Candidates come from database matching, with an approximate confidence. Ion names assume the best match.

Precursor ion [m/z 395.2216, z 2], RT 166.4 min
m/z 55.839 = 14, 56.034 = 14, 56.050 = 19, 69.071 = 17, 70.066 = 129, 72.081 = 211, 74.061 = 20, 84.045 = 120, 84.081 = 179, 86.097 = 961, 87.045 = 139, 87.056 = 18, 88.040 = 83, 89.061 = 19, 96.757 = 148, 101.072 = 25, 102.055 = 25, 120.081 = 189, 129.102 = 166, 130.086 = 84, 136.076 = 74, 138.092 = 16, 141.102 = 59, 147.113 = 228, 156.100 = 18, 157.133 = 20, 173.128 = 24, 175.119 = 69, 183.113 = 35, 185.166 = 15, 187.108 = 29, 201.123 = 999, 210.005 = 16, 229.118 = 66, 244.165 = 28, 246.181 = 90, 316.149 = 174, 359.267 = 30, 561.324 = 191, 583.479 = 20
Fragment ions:
y1	147.11
y2	246.18
y3	359.27
y5	561.32
b2	229.12
b3	316.15
y1-H2O	129.10
y1-NH3	130.09
a1	88.04
a2	201.12
immonium V	72.08
immonium K-NH3	84.08
immonium L/I	86.10
Best hit: DLSDLVK (90%)
Formula: C34H60N8O13 | Theoretical neutral mass: 788.4280 Da | Precursor mass error: +0.8 ppm | Intensity explained: 72% | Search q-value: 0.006 | From protein: V-type proton ATPase subunit C (TRIADDRAFT_19844, B3RKI5) | Neutral mass: 788.429 Da | Order taken from the database: D1-L2

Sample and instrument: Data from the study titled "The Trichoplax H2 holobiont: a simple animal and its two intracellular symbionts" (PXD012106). The sample was sourced from Trichoplax sp. H2. Proteolysis was carried out with trypsin. These are HCD spectra acquired on Q Exactive.